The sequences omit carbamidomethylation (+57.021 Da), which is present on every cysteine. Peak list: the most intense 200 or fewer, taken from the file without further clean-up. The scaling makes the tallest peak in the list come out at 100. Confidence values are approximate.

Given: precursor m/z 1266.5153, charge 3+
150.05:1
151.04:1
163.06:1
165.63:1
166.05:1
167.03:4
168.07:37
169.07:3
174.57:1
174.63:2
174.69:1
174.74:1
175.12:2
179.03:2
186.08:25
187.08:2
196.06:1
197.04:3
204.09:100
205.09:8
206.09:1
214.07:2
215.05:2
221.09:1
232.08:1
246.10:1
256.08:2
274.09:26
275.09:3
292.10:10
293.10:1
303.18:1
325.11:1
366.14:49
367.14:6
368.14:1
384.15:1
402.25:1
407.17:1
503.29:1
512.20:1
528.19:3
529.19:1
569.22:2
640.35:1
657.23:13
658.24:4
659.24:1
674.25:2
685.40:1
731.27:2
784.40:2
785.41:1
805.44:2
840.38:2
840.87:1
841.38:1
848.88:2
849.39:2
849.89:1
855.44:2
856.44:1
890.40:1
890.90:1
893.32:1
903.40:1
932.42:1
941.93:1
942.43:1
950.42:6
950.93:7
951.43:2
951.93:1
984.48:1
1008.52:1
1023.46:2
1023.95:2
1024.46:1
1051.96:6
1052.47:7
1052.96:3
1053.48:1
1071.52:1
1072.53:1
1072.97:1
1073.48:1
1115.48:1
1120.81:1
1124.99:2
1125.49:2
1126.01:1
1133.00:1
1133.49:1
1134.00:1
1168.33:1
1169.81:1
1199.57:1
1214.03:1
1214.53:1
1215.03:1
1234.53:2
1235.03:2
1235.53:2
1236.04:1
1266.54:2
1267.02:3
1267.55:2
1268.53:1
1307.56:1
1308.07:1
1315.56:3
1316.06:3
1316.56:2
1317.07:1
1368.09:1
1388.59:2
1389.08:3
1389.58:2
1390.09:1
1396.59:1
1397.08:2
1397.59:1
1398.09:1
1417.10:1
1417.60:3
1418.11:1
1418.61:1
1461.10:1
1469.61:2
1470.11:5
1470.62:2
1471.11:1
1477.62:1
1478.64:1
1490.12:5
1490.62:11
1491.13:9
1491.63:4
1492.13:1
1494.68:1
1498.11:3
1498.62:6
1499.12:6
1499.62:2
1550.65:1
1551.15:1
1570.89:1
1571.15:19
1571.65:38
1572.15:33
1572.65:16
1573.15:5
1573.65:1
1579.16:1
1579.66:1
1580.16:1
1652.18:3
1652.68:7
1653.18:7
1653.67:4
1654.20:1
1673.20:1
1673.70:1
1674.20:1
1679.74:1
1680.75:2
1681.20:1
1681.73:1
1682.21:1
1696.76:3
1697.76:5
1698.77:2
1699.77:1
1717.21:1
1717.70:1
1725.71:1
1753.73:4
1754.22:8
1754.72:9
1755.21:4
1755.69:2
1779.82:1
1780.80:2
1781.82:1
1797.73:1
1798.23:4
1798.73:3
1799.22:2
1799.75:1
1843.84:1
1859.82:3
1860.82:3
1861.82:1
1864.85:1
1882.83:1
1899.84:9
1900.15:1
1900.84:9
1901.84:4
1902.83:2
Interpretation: GYYN(HexNAc5Hex4Fuc1NeuAc1)QSEGGSHTIQR
Reliability: good, 90%
Intensity explained: 51% | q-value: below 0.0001 | Neutral mass: 3796.524 Da
Annotated peaks: ox HexNAc-2H2O = 168.07 | ox HexNAc-2H2O M+1 = 169.07 | y1 = 175.12 | ox HexNAc-H2O = 186.08 | ox HexNAc-H2O M+1 = 187.08 | ox HexNAc = 204.09 | ox HexNAc M+1 = 205.09 | ox HexNAc M+2 = 206.09 | ox NeuAc-H2O = 274.09 | ox NeuAc-H2O M+1 = 275.09 | ox NeuAc = 292.10 | ox NeuAc M+1 = 293.10 | ox HexHexNAc = 366.14 | ox HexHexNAc M+1 = 367.14 | ox HexHexNAc M+2 = 368.14 | ox Hex2HexNAc = 528.19 | ox Hex2HexNAc M+1 = 529.19 | ox HexHexNAcNeuAc = 657.23 | ox HexHexNAcNeuAc M+1 = 658.24 | ox HexHexNAcNeuAc M+2 = 659.24 | Y0++ = 848.88 | Y0++ M+1 = 849.39 | Y0++ M+2 = 849.89 | y8 = 855.44 | y8 M+1 = 856.44 | Y1++ = 950.42 | Y1++ M+1 = 950.93 | Y1++ M+2 = 951.43 | Y1++ M+3 = 951.93 | Y1+Fuc++ = 1023.46 | Y1+Fuc++ M+1 = 1023.95 | Y1+Fuc++ M+2 = 1024.46 | Y2++ = 1051.96 | Y2++ M+1 = 1052.47 | Y2++ M+2 = 1052.96 | y10 = 1071.52 | y10 M+1 = 1072.53 | Y2+Fuc++ = 1124.99 | Y2+Fuc++ M+1 = 1125.49 | Y3++ = 1133.00 | Y3++ M+1 = 1133.49 | Y3++ M+2 = 1134.00 | y11 = 1199.57 | Y0 = 1696.76 | Y0 M+1 = 1697.76 | Y0 M+2 = 1698.77 | Y0 M+3 = 1699.77 | Y1 = 1899.84 | Y1 M+1 = 1900.84 | Y1 M+2 = 1901.84

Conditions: Proteins were subjected to digestion with trypsin. Peptide fragmentation: HCD.